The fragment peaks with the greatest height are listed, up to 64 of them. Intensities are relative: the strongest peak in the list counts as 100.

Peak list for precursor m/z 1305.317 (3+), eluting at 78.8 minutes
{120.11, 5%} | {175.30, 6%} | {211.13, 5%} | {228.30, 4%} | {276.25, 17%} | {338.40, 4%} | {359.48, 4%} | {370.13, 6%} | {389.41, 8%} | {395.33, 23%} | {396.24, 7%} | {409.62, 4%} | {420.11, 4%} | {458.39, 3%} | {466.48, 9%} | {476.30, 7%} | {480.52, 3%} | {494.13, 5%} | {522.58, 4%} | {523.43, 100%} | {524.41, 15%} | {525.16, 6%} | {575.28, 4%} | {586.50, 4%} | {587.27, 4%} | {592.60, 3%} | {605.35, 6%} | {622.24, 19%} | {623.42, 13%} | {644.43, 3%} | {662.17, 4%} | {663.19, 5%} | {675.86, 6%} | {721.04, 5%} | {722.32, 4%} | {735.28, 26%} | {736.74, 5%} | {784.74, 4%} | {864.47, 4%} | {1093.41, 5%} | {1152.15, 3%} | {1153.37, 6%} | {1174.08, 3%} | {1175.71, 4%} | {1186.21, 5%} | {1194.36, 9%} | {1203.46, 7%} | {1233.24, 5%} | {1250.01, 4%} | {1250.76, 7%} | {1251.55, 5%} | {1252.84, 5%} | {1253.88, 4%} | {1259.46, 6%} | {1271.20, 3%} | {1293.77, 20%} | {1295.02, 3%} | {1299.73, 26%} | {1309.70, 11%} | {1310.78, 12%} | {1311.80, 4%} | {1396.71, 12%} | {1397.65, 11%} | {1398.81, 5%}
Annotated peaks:
- y1, 175.30
- b2, 276.25
- y2, 338.40
- b3, 389.41
- y3, 395.33
- y3 13C, 396.24
- b4-H2O, 458.39
- y4, 466.48
- b4, 476.30
- y5, 523.43
- y5 13C, 524.41
- y6, 622.24
- b6-H2O, 644.43
- y8, 864.47
- b22^2+, 1152.15
- y22^2+, 1174.08
- b24^2+, 1259.46
- b25-H2O^2+, 1293.77
- y12, 1309.70
- y13, 1396.71
- y13 13C, 1397.65
Leading candidate: FQLSEGPSKPSPLVVQFTSEGSTLSGC[Carbamidomethyl]DIELVGAGYR picked at isotope +1 85%
Mods: carbamidomethylation on C27
Theoretical neutral mass: 3911.9251 Da
Explained intensity: 53%
From protein: SH3-containing GRB2-like protein 3-interacting protein 1 (Sgip1, Q8VD37)
Residues: 753-789
Measured neutral mass: 3912.929 Da (M+1 peak)

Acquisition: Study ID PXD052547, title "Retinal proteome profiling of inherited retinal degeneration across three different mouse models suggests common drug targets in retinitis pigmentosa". Source species: Mus musculus. Experimental condition: material: retina; genotype: RhoP23H/WT heterozygous; health: retinitis pigmentosa model (autosomal dominant). Proteins were digested with trypsin. Precursors were fragmented using HCD; instrument: Orbitrap Fusion Lumos. Fragments were measured at unit resolution, so match them within 0.5 m/z.